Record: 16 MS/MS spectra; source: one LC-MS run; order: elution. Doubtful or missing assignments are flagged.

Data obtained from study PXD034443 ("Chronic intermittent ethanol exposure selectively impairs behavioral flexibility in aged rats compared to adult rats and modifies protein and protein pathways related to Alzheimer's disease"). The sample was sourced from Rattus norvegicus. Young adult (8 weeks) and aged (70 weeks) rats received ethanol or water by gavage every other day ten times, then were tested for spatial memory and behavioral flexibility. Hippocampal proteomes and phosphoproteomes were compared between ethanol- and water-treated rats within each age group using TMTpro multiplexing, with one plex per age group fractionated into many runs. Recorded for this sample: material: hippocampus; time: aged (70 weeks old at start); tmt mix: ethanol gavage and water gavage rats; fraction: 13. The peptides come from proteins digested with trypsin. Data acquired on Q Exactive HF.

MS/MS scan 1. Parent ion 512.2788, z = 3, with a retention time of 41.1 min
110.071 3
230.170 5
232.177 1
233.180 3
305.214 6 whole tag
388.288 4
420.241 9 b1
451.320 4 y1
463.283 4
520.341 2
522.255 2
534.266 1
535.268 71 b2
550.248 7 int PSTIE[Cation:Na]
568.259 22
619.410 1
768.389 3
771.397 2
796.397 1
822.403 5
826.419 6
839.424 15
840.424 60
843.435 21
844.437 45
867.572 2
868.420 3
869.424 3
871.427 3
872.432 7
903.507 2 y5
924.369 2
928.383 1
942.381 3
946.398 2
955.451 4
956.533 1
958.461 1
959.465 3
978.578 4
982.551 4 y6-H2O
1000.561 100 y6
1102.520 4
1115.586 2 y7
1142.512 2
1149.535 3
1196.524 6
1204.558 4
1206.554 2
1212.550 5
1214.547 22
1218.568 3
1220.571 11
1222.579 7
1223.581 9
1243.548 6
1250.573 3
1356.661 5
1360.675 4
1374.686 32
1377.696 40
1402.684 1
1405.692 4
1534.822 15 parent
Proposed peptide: [TMTpro]-DDPSTIEK[TMTpro] plus a sodium ion in place of a proton (+21.982 Da), site not determined [fairly confident, 85%]

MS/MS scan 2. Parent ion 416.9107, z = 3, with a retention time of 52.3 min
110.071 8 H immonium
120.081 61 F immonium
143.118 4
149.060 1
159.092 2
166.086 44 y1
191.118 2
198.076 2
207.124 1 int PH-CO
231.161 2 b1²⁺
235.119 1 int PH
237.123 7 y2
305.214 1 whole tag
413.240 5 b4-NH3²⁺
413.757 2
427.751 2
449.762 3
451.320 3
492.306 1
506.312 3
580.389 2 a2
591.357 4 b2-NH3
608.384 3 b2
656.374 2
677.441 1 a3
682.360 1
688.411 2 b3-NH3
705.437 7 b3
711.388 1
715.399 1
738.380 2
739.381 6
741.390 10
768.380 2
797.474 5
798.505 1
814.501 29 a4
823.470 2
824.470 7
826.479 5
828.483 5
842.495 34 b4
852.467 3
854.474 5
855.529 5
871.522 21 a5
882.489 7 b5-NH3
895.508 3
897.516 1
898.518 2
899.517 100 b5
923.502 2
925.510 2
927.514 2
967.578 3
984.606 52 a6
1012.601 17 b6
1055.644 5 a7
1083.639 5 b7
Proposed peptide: [TMTpro]-RFPHGIAF [confident, 99%]

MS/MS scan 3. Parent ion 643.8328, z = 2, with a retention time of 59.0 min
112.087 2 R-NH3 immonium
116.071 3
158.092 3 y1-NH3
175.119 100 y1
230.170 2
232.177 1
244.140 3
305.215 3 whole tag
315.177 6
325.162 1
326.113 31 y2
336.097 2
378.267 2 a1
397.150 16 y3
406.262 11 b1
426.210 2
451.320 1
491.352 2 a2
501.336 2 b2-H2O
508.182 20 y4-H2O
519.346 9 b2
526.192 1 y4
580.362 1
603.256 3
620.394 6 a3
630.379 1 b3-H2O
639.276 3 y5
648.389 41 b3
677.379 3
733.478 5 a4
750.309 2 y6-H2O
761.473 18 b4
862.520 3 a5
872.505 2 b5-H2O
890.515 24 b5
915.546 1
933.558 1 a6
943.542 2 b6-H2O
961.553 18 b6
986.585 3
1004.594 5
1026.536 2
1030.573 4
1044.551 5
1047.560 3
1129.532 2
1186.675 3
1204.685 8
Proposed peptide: [TMTpro]-TLEIEAC[Trioxidation]R [fairly confident, 90%]

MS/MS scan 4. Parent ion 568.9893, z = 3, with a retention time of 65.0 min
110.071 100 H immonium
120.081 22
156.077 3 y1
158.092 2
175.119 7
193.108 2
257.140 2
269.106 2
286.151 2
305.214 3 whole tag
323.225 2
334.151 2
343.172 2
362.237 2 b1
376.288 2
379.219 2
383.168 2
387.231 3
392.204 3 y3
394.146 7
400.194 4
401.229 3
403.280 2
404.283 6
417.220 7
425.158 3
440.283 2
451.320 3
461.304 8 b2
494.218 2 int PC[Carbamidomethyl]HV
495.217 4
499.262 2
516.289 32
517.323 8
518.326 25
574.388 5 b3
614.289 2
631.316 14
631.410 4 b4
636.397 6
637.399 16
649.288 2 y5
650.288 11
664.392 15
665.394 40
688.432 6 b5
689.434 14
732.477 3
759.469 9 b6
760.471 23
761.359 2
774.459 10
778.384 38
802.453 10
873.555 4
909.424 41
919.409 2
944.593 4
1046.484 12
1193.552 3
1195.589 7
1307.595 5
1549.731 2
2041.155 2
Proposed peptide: [TMTpro]-GVLGGALAIPC[Carbamidomethyl]HVH [fairly confident, 90%]

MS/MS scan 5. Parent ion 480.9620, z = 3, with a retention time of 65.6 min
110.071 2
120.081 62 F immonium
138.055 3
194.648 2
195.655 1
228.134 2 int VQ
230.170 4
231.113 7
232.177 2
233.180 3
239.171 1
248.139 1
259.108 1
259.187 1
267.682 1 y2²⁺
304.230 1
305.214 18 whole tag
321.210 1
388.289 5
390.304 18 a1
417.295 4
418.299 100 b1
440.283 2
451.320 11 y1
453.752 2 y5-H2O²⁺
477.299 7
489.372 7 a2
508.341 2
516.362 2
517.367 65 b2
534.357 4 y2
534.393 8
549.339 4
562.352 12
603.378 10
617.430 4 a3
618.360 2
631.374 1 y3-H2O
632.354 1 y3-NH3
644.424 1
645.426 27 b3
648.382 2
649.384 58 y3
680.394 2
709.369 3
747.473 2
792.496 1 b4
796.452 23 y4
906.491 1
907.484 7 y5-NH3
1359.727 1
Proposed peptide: [TMTpro]-LVQFDT[Dehydrated]K[TMTpro] [fairly confident, 90%]

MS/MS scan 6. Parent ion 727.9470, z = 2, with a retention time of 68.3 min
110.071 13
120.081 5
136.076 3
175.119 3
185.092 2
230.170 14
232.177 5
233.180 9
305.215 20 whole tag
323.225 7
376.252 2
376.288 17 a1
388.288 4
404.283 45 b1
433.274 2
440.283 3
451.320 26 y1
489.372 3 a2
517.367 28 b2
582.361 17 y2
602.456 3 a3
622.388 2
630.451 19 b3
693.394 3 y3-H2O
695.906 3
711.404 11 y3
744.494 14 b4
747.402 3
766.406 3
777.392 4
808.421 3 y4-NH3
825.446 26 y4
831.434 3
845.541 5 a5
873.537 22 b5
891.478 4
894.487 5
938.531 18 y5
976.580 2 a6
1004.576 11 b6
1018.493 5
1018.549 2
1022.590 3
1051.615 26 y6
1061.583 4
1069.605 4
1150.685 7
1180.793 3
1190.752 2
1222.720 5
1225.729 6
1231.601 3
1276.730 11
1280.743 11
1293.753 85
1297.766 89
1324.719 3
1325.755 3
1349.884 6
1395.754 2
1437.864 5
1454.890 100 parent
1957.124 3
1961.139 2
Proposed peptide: [TMTpro]-VLLNEMK[TMTpro] [confident, 99%]

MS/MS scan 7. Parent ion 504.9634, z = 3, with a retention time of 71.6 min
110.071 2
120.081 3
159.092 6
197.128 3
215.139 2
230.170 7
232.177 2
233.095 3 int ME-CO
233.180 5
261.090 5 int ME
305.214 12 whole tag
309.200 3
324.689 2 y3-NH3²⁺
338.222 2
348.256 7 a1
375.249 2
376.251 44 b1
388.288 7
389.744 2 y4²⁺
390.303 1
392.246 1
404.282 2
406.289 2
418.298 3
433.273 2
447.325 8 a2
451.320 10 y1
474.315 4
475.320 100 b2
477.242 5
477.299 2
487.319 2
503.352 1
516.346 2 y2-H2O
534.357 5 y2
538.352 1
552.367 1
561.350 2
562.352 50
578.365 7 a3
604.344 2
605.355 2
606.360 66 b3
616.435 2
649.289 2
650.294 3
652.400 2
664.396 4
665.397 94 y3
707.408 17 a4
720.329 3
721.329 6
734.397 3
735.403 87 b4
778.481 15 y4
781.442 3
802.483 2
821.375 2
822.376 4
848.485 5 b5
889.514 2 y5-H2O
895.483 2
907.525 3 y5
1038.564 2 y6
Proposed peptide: [TMTpro]-AVMEIMT[Dehydrated]K[TMTpro] [fairly confident, 90%]

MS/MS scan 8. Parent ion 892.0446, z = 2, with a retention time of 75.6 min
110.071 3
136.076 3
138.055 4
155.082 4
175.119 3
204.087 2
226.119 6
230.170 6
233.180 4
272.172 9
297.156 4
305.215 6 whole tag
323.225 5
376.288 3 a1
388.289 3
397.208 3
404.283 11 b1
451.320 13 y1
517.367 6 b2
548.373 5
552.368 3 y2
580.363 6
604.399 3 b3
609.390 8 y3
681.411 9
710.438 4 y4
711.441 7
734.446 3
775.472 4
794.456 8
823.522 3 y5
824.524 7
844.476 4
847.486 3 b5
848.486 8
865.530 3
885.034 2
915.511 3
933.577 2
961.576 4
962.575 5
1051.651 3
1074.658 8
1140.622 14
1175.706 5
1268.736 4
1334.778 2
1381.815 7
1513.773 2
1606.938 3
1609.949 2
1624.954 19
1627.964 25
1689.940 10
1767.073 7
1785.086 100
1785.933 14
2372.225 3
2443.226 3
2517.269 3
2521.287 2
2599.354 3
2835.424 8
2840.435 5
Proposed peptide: [TMTpro]-VLSENILTGTK[TMTpro] [fairly confident, 90%]

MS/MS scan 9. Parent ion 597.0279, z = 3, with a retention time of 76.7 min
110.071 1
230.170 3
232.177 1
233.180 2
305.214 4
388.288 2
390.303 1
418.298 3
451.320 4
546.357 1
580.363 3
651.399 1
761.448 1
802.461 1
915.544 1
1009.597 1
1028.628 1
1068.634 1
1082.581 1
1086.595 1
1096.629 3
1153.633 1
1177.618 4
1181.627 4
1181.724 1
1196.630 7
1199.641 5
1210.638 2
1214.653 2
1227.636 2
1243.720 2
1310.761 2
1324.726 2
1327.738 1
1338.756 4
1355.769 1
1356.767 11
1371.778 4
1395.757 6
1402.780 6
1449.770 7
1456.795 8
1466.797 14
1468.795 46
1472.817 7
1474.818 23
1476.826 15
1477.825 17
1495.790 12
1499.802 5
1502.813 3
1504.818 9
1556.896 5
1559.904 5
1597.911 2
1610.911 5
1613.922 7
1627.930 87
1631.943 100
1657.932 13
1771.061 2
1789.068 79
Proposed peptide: not identified

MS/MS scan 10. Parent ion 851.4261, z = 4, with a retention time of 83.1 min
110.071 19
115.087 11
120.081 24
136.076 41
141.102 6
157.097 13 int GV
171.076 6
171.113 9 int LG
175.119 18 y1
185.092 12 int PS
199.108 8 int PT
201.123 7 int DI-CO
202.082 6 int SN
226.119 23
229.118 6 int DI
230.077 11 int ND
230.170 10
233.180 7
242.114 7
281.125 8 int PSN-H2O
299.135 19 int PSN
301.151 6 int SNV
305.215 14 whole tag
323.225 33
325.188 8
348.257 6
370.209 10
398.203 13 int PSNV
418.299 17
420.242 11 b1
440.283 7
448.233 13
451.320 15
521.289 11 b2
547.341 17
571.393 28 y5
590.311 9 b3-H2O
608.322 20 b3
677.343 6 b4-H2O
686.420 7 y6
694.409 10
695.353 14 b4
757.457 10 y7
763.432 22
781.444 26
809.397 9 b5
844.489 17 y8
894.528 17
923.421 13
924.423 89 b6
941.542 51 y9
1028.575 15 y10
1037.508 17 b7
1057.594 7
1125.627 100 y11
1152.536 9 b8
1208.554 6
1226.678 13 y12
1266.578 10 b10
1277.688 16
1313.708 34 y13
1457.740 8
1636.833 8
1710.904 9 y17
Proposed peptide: [TMTpro]-DTSSNDIN[Deamidated]GGVEPTPSNVSTPSPSADLLGLR [fairly confident, 90%]

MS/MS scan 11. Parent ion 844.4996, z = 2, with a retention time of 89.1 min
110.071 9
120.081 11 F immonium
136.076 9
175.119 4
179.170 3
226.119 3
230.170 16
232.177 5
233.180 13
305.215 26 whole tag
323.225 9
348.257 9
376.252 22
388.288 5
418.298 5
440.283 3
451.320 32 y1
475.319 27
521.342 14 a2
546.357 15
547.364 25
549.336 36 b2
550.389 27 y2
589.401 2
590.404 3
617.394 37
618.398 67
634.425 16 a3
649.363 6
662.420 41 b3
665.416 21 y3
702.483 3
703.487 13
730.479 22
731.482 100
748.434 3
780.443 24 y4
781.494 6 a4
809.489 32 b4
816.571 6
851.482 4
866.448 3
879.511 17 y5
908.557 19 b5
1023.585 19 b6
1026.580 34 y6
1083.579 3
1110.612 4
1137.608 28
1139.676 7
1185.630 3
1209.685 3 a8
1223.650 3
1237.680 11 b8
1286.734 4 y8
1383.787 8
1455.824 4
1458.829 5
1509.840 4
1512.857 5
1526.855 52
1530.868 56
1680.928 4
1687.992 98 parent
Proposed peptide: [TMTpro]-PFIFVDDVK[TMTpro] [confident, 99%]

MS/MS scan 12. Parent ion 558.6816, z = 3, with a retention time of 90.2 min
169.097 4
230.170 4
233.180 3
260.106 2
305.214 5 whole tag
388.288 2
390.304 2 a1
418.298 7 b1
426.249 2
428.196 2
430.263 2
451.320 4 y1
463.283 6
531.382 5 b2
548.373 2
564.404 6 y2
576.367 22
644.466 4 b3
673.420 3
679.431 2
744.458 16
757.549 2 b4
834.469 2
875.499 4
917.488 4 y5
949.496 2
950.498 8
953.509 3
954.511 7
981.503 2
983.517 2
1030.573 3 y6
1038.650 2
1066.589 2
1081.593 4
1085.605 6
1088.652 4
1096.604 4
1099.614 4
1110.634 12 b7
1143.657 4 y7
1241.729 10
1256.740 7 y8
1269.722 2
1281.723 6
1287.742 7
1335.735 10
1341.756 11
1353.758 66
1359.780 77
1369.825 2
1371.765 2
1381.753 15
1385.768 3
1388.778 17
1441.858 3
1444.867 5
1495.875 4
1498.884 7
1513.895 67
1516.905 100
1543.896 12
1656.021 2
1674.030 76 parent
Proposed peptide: [TMTpro]-ILLISEDLK[TMTpro] plus a sodium ion in place of a proton (+21.982 Da), site not determined [tentative, 40%]

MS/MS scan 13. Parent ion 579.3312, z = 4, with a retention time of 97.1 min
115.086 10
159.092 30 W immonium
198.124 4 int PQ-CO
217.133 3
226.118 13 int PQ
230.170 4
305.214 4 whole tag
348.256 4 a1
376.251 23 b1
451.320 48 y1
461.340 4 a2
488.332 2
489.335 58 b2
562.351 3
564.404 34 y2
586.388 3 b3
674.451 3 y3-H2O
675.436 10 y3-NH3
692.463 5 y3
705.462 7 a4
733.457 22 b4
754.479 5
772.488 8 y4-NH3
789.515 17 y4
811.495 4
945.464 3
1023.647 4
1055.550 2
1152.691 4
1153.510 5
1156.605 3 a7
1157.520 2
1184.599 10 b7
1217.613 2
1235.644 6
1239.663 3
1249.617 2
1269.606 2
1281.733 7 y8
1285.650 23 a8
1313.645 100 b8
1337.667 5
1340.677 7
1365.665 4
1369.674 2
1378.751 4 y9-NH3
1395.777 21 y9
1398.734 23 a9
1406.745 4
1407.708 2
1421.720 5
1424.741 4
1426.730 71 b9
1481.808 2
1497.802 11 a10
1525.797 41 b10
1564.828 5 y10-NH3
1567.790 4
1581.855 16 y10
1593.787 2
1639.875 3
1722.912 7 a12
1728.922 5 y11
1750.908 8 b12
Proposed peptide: [TMTpro]-ALPFWNEEIVPQIK[TMTpro] with a sodium ion in place of a proton (+21.982 Da); the site is not settled [fairly confident, 90%]

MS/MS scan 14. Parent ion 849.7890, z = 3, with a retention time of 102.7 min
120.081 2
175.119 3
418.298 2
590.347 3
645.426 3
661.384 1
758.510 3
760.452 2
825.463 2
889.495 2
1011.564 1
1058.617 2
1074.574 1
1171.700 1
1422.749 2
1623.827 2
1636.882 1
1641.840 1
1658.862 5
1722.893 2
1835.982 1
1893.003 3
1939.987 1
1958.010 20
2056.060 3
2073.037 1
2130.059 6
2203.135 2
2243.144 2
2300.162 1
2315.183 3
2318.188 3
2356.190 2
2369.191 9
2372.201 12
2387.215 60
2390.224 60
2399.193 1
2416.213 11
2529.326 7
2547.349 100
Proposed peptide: unknown

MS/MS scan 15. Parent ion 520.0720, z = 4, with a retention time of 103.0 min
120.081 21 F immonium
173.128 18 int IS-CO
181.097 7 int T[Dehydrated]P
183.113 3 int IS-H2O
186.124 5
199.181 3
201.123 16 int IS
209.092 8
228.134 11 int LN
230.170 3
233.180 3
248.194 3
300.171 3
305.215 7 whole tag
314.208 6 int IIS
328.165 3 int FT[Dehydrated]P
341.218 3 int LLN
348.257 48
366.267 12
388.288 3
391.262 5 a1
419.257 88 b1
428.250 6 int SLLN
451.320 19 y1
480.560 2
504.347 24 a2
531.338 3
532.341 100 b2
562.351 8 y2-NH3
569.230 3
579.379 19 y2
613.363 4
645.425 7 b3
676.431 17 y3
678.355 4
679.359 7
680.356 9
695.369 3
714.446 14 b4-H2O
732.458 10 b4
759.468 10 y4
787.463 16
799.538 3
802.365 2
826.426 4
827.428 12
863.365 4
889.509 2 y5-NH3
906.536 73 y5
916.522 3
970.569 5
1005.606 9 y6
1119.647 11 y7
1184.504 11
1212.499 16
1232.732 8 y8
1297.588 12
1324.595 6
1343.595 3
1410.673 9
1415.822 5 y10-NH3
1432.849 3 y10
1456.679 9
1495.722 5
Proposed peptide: [TMTpro]-NIISLLNVFT[Dehydrated]PQK[TMTpro] [fairly confident, 90%]

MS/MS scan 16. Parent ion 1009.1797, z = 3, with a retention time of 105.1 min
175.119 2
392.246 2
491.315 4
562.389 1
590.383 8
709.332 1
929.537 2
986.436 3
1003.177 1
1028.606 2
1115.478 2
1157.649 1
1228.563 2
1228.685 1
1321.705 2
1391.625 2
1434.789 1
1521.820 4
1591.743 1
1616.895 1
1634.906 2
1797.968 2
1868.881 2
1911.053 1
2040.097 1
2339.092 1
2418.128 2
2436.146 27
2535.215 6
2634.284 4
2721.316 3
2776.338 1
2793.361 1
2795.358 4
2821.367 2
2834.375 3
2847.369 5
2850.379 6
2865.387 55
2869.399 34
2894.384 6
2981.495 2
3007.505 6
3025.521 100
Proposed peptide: no peptide assigned